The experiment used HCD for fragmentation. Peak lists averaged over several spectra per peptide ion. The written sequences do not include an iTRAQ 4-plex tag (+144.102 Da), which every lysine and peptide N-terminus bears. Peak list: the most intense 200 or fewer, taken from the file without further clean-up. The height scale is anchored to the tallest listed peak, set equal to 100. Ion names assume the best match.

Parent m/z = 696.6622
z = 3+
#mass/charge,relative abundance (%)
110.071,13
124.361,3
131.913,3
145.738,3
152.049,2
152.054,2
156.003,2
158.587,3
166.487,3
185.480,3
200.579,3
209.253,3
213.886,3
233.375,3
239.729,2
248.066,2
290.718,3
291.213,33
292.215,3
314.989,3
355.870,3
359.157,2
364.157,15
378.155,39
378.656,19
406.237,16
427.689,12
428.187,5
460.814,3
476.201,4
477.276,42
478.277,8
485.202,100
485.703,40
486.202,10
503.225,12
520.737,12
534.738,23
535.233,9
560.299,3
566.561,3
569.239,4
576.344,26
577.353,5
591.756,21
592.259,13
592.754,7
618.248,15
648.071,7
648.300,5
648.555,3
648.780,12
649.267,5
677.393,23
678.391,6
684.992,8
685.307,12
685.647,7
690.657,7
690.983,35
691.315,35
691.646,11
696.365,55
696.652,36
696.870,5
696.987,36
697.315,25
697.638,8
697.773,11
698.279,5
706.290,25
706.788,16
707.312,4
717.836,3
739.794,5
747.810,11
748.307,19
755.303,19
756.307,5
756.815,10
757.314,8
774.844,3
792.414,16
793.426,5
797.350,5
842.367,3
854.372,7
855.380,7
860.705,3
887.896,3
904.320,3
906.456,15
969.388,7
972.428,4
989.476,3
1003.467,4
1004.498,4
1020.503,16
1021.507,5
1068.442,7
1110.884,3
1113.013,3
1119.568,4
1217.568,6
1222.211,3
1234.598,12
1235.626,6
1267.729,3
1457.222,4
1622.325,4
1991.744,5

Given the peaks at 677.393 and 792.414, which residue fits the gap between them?
Peak-to-peak difference 115.021; matches aspartate (D), residue mass 115.027.

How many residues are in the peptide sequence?
A total of 16 residues.

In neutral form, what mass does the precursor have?
Result 2086.965 Da; calc: (m/z − 1.00728) × 3.

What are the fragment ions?
m/z 110.071: H immonium
m/z 291.213: y1
m/z 292.215: y1 13C
m/z 378.155: b5^2+
m/z 378.656: b5^2+ 13C
m/z 406.237: y2
m/z 427.689: b6^2+
m/z 428.187: b6^2+ 13C
m/z 476.201: b7-18^2+
m/z 477.276: y3
m/z 478.277: y3 13C
m/z 485.202: b7^2+
m/z 485.703: b7^2+ 13C
m/z 486.202: b7^2+ 13C2
m/z 503.225: b3
m/z 534.738: b8^2+
m/z 535.233: b8^2+ 13C
m/z 576.344: y4
m/z 577.353: y4 13C
m/z 591.756: b9^2+
m/z 592.259: b9^2+ 13C
m/z 592.754: b9^2+ 13C2
m/z 618.248: b4
m/z 648.780: b10^2+
m/z 677.393: y5
m/z 678.391: y5 13C
m/z 690.657: p-18^3+
m/z 690.983: p-17^3+
m/z 691.315: p-17^3+ 13C
m/z 691.646: p-17^3+ 13C2
m/z 696.652: p^3+
m/z 696.987: p^3+ 13C
m/z 697.315: p^3+ 13C2
m/z 697.638: p^3+ 13C3
m/z 706.290: b11^2+
m/z 706.788: b11^2+ 13C
m/z 747.810: b12-18^2+
m/z 748.307: b12-17^2+
m/z 755.303: b5
m/z 756.307: b5 13C
m/z 756.815: b12^2+
m/z 757.314: b12^2+ 13C
m/z 792.414: y6
m/z 793.426: y6 13C
m/z 797.350: b13-18^2+
m/z 842.367: y14-17^2+
m/z 854.372: b6
m/z 855.380: b6 13C
m/z 906.456: y7
m/z 969.388: b7
m/z 1003.467: y8-17
m/z 1020.503: y8
m/z 1021.507: y8 13C
m/z 1119.568: y9
m/z 1217.568: y10-17
m/z 1234.598: y10

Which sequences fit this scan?
1. ENDDHVDVNNDTVADK, probability 0.99

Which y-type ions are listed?
y1, y2, y3, y4, y5, y6, y7, y8, y9 and y10.

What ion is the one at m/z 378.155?
That's b5^2+ at m/z 378.155, in other words the first 5 residues (ENDDH), charge 2+.

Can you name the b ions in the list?
b3, b4, b5, b6, b7, b8, b9, b10, b11 and b12.